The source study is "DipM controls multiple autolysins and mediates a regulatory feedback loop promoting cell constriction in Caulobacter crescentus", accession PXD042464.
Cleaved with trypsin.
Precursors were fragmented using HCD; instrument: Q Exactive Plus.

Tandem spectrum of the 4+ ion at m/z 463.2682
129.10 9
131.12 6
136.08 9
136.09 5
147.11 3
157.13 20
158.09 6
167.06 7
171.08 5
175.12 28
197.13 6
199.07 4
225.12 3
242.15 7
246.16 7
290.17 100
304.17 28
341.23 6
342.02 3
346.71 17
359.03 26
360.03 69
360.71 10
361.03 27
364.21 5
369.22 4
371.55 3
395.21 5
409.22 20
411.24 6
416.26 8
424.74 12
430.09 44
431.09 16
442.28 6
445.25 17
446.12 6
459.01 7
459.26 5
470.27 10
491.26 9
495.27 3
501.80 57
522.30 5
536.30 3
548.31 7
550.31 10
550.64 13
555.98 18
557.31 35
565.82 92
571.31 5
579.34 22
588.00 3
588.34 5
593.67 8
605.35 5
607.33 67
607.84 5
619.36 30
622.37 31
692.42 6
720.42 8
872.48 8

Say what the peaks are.
y1 +R (175.12), y2 +A (246.16), y3 +Y (409.22), y4 +I (522.30), y5 +P (619.36), y7(2+) +NR (445.25), y8(2+) +L (501.80), y9(2+) +Q (565.82), y10(2+) +L (622.37), y13(3+) +REH (555.98), y14(3+) +I (593.67), b3 +AIR (341.23), b4 +E (470.27), b5 +H (607.33), b5(2+) (304.17), b6 +L (720.42), b6(2+) (360.71), b7(2+) +Q (424.74), b10(3+) +LNR (411.24), y1-17 (158.09), y7-17 (872.48), y9-17(2+) (557.31), b10-17(2+) (607.84), a2 (157.13), a4 (442.28), a5 (579.34), a6 (692.42), precursor-17(4+) (459.01), internal LQ (242.15), Y immonium (136.08), precursor-17(4+)+i (459.26)

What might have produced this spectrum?
AIREHLQLNRPIYAR
Certainty: firm

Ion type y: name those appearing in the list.
y1, y2, y3, y4, y5, y7, y8, y9, y10, y13 and y14.

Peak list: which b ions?
b3, b4, b5, b6, b7 and b10.

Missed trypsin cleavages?
Yes: after R3 (1 in all).